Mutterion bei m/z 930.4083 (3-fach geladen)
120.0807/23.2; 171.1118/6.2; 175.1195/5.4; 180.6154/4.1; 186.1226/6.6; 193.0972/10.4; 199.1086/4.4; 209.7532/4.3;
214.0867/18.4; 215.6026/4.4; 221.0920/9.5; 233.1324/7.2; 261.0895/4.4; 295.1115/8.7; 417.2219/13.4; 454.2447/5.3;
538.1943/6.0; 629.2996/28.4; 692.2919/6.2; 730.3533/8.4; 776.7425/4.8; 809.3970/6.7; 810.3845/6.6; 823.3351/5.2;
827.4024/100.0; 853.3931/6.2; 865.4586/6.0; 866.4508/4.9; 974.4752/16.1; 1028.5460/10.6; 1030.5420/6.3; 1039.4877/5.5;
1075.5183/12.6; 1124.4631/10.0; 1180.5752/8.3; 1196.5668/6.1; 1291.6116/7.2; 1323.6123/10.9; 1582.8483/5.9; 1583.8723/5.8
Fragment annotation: {"120.0807": "imm(F)", "171.1118": "internal PT-CO", "175.1195": "y1", "193.0972": "a2", "199.1086": "internal PT", "221.0920": "b2", "261.0895": "internal EM", "417.2219": "y4", "629.2996": "y6", "692.2919": "b6", "730.3533": "y7", "809.3970": "y8-H2O", "810.3845": "y8-NH3", "823.3351": "b7", "827.4024": "y8", "974.4752": "y9", "1075.5183": "y10", "1124.4631": "b10", "1291.6116": "y12"}
Candidate sequences:
#1 GYVDQEMETALSSSSETFPTPDGQGR | 90%
Calculated mass: 2788.2134 Da; Error: -3.7 ppm; Share of listed intensity explained: 66%; Bond coverage: 12 of 25; Protein match: Epiplakin (EPPK1, P58107); Precursor neutral mass: 2788.203 Da

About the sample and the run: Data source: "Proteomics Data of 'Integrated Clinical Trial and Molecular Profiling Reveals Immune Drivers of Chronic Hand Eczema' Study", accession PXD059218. Taxon: Homo sapiens. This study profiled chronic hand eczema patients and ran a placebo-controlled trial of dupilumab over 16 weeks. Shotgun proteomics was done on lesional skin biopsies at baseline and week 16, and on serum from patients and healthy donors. Recorded for this sample: material: skin. The sample was digested using trypsin. Setup: Orbitrap Exploris 480, HCD.